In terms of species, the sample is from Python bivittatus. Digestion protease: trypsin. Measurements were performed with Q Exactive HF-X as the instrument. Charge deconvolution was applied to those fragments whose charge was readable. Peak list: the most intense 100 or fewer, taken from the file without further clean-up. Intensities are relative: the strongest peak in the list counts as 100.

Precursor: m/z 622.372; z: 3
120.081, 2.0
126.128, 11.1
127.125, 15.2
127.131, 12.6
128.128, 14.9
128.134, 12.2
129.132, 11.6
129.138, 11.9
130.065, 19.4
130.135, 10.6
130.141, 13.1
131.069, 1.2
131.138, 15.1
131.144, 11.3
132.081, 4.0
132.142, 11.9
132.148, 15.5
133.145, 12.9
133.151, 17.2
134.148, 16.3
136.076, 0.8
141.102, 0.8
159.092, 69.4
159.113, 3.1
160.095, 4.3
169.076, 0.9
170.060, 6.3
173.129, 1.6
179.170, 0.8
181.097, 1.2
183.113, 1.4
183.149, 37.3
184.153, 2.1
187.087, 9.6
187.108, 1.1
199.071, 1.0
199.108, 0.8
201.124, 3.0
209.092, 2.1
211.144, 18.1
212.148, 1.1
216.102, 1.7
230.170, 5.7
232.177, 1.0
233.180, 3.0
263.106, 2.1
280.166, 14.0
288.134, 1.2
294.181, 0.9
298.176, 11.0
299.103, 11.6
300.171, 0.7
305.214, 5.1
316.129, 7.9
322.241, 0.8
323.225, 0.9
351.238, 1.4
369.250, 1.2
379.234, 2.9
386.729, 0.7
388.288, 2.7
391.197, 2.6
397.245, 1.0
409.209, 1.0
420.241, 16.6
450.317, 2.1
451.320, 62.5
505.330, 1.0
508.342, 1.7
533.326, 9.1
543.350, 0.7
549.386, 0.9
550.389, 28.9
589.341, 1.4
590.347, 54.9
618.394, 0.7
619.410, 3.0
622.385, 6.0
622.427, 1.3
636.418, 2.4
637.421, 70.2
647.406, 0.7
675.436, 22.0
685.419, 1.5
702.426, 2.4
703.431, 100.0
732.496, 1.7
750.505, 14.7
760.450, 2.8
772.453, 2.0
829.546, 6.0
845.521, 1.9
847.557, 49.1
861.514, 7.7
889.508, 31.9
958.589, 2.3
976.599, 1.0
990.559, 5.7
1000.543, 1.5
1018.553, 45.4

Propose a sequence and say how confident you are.
[TMTpro]-DLGIWEPLSVK[TMTpro]
Est. probability: 99%

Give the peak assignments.
126.128 tag reporter, 127.125 tag reporter, 127.131 tag reporter, 128.128 tag reporter, 128.134 tag reporter, 129.132 tag reporter, 129.138 tag reporter, 130.135 tag reporter, 130.141 tag reporter, 131.138 tag reporter, 131.144 tag reporter, 132.142 tag reporter, 132.148 tag reporter, 133.145 tag reporter, 133.151 tag reporter, 134.148 tag reporter, 159.092 immonium W, 159.113 internal SV-CO, 160.095 immonium W 13C, 173.129 internal LS-CO, 183.113 internal LS-H2O, 183.149 internal PL-CO, 184.153 internal PL-CO 13C, 187.108 internal SV, 201.124 internal LS, 211.144 internal PL, 212.148 internal PL 13C, 280.166 internal PLS-H2O, 288.134 internal WE-CO, 298.176 internal PLS, 300.171 internal IW, 305.214 tag ion, 316.129 internal WE, 397.245 internal PLSV, 420.241 b1, 451.320 y1, 505.330 a2, 533.326 b2, 550.389 y2, 590.347 b3, 619.410 y3-H2O, 637.421 y3, 675.436 a4, 685.419 b4-H2O, 703.431 b4, 732.496 y4-H2O, 750.505 y4, 829.546 y5-H2O, 847.557 y5, 861.514 a5, 889.508 b5, 958.589 y6-H2O, 976.599 y6, 990.559 a6, 1000.543 b6-H2O, 1018.553 b6

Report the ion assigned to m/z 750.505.
The ion observed at m/z 750.505 is y4. It represents the last 4 residues (LSVK), charge 1+.